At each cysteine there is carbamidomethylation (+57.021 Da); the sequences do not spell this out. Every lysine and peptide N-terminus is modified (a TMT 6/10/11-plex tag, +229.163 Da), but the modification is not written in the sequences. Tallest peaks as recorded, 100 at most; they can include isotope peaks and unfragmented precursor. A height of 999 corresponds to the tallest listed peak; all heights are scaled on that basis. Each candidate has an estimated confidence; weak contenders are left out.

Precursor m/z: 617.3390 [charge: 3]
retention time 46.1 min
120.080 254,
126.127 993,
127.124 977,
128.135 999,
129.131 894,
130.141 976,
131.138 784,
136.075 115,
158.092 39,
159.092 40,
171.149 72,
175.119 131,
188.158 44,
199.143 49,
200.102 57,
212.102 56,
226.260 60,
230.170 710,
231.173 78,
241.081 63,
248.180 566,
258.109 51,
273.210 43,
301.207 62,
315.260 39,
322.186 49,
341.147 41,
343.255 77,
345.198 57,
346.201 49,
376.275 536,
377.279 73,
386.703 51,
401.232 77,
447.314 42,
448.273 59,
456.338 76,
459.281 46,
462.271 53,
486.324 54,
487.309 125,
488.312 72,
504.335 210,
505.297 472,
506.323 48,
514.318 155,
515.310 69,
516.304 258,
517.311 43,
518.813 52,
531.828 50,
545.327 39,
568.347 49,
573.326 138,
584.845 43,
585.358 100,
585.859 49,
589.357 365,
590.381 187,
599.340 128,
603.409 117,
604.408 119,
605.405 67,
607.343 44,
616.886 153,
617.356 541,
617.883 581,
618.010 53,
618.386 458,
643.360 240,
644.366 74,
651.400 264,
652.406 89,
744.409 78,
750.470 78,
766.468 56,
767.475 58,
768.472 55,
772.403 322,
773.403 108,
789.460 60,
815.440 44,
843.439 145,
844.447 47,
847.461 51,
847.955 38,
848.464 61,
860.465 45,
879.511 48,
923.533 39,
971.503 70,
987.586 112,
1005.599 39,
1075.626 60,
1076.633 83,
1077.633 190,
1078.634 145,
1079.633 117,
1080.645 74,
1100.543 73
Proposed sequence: GNLEEAQEVFQK (confidence 99%)
Molecular formula: C76[13C]8H134N18[15N]2O26
Error: -1.9 ppm
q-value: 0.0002
Residues the ladder does not order: G1-N2
Explained peaks: 120.080 [imm. F], 126.127 [reporter ion], 127.124 [reporter ion], 128.135 [reporter ion], 129.131 [reporter ion], 130.141 [reporter ion], 131.138 [reporter ion], 230.170 [tag ion], 231.173 [tag ion isotope], 376.275 [y1+], 377.279 [y1+ isotope], 401.232 [b2+], 486.324 [a3+], 487.309 [y2-NH3+], 488.312 [y2-NH3+ isotope], 504.335 [y2+], 514.318 [b3+], 643.360 [b4+], 644.366 [b4+ isotope], 651.400 [y3+], 652.406 [y3+ isotope], 744.409 [a5+], 750.470 [y4+], 772.403 [b5+], 773.403 [b5+ isotope], 815.440 [a6+], 843.439 [b6+], 844.447 [b6+ isotope], 879.511 [y5+], 971.503 [b7+], 1100.543 [b8+]

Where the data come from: Derived from Homo sapiens. The sample: strain: SaOS-2; material: osteosarcoma cells; tmt mix: MST4 overexpression and empty vector control, three replicates each. The enzyme used for digestion was trypsin. Fragmentation was carried out by HCD, with Orbitrap Fusion as the instrument.